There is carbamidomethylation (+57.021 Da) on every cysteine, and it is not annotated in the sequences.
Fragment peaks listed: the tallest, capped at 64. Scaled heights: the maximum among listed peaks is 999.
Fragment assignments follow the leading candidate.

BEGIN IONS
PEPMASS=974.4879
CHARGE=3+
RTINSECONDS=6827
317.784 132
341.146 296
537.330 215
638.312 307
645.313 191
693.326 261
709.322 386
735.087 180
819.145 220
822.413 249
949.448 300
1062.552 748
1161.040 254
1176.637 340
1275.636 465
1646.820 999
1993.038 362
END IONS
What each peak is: y(7) = 709.32 | y(8) +L = 822.41 | y(12) = 1275.64 | y(12)(2+) = 638.31 | b(7) = 949.45 | b(8) +L = 1062.55 | b(14) = 1646.82 | internal PNE = 341.15
ID: LQQYREMLIADGIDPNELLN[+0.9840]SM[+15.9949]AAAK 55% or something else 45%
Neutral mass: 2920.442 Da

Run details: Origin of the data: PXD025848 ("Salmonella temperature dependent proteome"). Organism: Salmonella enterica subsp. enterica serovar Typhimurium str. 14028S. The study examines how Salmonella Typhimurium adapts its proteome to growth outside the host, combining nutrient-rich (LB) or minimal (PCN) medium with growth temperatures from 8 °C to 37 °C. Whole-cell lysates of wild-type cultures at late-log phase were analysed by label-free quantification, with three biological replicates per condition. Each lower temperature was compared with 37 °C in the same medium. Sample details: strain: 14028s (NCTC 12023); genotype: wild type; material: whole cell lysate; treatment: growth temperature 20 °C; medium: LB medium. Protein cleavage by trypsin. Measurements were performed with Q Exactive as the instrument.